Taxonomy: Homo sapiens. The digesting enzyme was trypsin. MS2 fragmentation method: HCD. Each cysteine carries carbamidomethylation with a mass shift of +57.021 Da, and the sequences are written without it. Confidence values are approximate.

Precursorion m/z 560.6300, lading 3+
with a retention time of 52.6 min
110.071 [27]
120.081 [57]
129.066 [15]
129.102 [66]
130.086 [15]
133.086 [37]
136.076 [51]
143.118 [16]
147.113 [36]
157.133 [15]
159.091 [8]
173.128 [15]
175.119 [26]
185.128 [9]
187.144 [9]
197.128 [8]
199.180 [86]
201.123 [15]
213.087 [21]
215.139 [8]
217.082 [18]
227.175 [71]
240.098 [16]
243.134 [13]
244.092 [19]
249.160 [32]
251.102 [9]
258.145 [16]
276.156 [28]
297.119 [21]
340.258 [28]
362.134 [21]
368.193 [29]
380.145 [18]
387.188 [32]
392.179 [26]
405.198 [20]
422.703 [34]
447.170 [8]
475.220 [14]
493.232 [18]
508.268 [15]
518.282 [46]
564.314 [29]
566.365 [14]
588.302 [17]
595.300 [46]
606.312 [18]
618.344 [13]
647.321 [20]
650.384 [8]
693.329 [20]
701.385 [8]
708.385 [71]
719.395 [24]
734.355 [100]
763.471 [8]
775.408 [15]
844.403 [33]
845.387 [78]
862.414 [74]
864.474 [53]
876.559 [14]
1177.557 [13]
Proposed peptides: {"LLLYDTVQSELEEK": "99%"}
Modified residues: none | Molecular formula: C75H122N16O27 | Calculated monoisotopic mass: 1678.8665 Da | Error: +1.0 ppm | Share of listed intensity explained: 59% | Measured neutral mass: 1678.868 Da
Identified fragments: 129.10 -> y1-18 | 130.09 -> y1-17 | 136.08 -> Imm-Y | 147.11 -> y1 | 173.13 -> internal TV-28 | 199.18 -> a2 | 201.12 -> internal TV | 215.14 -> internal EL-28 | 217.08 -> internal DT | 227.18 -> b2 | 243.13 -> internal EL | 258.15 -> y2-18 | 276.16 -> y2 | 340.26 -> b3 | 362.13 -> internal YDT-18 | 380.15 -> internal YDT | 387.19 -> y3-18 | 392.18 -> internal LYD | 405.20 -> y3 | 422.70 -> y7-18(2+) | 493.23 -> internal LYDT | 518.28 -> y4 | 618.34 -> b5 | 647.32 -> y5 | 701.39 -> b6-18 | 719.40 -> b6 | 734.36 -> y6 | 844.40 -> y7-18 | 845.39 -> y7-17 | 862.41 -> y7 | 1177.56 -> y10